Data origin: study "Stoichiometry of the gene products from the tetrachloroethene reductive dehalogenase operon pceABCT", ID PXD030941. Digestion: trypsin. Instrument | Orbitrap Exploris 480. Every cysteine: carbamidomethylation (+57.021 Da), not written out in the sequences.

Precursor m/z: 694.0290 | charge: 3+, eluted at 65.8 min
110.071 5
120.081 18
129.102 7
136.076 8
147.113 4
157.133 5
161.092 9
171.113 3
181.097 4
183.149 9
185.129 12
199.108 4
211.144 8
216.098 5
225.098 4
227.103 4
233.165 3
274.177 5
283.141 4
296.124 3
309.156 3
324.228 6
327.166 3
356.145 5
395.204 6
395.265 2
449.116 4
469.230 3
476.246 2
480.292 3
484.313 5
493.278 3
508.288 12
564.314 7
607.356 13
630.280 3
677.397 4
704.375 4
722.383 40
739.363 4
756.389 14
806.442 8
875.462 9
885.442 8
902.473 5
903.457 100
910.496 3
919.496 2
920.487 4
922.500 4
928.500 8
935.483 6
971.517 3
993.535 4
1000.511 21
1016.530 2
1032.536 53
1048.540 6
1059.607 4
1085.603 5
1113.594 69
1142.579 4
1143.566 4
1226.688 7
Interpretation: HSGLIVDPTQPEEIAQAFK
Certainty: high
Modifications: none | Elemental formula: C93H146N24O30 | Theoretical neutral mass: 2079.0637 Da | Bond coverage: 13 of 18
Peaks accounted for: y9 = 1032.536, b7 = 722.383, immonium F = 120.081, b6 = 607.356, b5 = 508.288, y17++ = 928.500, b17-NH3++ = 885.442, y7 = 806.442, y1-H2O = 129.102, y5 = 564.314, y8 = 935.483, b4 = 395.204, b10 = 1048.540, int(PEE) = 356.145, immonium H = 110.071, b9-H2O = 902.473, y10-H2O = 1142.579, b7-H2O = 704.375, y1 = 147.113, y6 = 677.397, y10-NH3 = 1143.566, b2 = 225.098, b9 = 920.487, int(PTQ) = 327.166, int(PEEI) = 469.230, y4 = 493.278, a5 = 480.292, int(PTQ-H2O) = 309.156, y4-NH3 = 476.246, y17-H2O++ = 919.496